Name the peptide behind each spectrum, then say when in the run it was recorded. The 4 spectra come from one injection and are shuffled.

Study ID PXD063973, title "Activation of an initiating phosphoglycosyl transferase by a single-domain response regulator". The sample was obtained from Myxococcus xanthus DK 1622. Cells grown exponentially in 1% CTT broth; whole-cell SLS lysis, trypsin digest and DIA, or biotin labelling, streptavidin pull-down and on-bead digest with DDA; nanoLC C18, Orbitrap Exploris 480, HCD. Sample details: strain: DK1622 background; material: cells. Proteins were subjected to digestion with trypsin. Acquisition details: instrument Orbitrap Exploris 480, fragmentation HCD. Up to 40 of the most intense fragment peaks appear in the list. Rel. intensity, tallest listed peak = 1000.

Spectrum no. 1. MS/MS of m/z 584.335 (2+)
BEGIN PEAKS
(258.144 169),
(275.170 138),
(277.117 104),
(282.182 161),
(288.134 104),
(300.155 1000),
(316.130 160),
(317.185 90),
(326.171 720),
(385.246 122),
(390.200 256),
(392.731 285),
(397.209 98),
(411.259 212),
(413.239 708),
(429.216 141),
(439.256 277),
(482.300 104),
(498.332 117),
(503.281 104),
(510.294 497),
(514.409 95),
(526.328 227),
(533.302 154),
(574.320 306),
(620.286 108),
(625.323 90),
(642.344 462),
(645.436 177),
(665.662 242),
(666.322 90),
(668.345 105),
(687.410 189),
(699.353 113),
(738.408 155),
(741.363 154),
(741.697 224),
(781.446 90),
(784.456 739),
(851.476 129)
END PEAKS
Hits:
* GIELIPDIIAN, firm
Fragment ions: 300.16: b3; 317.19: y3; 326.17: IPD internal; 385.25: a4; 413.24: b4; 439.26: LIPD internal; 498.33: a5; 510.29: PDIIA internal; 526.33: b5; 625.32: y6-NH3; 642.34: y6; 738.41: b7; 851.48: b8
Retention time: 40.1 min

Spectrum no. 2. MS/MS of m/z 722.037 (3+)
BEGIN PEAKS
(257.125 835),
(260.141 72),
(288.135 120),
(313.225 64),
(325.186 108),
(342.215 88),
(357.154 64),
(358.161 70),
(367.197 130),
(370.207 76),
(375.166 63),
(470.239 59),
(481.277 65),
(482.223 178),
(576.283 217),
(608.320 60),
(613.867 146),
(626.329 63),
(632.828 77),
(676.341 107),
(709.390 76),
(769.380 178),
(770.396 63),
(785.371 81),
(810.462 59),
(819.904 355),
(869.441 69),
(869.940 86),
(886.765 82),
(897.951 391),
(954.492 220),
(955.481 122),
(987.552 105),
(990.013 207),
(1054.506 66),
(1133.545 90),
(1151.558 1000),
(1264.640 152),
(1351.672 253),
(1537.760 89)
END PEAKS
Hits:
* GQALGVTWSLPTEDKVN(deam)GYK, firm
Fragment ions: 257.13: b3; 260.14: TW-CO internal; 288.14: TW internal; 342.22: a4; 357.15: TWS-H2O internal; 367.20: y3; 370.21: b4; 375.17: TWS internal; 482.22: y4; 576.28: y10 2+; 632.83: y11 2+; 676.34: y12 2+; 709.39: y6; 769.38: y13 2+; 819.90: y14 2+; 869.44: y15 2+; 869.94: y15 2+ 13C; 897.95: y16 2+; 954.49: y17 2+; 990.01: y18 2+; 1054.51: y9; 1133.55: y10-H2O; 1151.56: y10; 1264.64: y11; 1351.67: y12; 1537.76: y13
Retention time: 28.3 min

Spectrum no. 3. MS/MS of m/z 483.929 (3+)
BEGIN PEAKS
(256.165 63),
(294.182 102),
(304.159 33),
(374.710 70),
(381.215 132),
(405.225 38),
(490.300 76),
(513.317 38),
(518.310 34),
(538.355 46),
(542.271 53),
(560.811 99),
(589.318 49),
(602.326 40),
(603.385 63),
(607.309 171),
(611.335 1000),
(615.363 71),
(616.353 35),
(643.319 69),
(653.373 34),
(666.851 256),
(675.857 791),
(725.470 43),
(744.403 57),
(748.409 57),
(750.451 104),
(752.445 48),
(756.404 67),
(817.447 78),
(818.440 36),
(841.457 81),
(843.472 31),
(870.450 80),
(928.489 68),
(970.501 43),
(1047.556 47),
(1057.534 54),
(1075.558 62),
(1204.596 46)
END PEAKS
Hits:
* VETFRPLPESFK, firm
Fragment ions: 294.18: y2; 304.16: y5 2+; 381.22: y3; 405.23: TFR internal; 560.81: y9 2+; 602.33: y10-H2O 2+; 607.31: y5; 611.34: y10 2+; 666.85: y11-H2O 2+; 675.86: y11 2+; 817.45: y7; 843.47: b7
Retention time: 23.5 min

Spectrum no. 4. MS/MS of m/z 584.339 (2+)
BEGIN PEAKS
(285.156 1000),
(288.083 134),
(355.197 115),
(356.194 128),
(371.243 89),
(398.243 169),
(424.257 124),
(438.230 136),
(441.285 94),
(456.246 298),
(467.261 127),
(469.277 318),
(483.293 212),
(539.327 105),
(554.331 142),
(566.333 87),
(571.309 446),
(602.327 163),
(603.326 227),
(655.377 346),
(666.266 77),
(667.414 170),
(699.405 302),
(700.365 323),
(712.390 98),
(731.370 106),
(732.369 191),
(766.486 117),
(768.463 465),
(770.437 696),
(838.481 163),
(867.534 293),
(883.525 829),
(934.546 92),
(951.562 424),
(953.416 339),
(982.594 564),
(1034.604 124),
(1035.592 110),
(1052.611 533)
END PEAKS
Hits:
* GQVLAKPGSITP, firm
Fragment ions: 285.16: b3; 355.20: PGSI internal; 398.24: b4; 441.29: a5; 456.25: y5-H2O; 469.28: b5; 571.31: y6; 699.41: y7; 770.44: y8; 838.48: b9; 883.53: y9; 951.56: b10; 982.59: y10; 1034.60: b11-H2O; 1035.59: b11-NH3; 1052.61: b11
Retention time: 19.5 min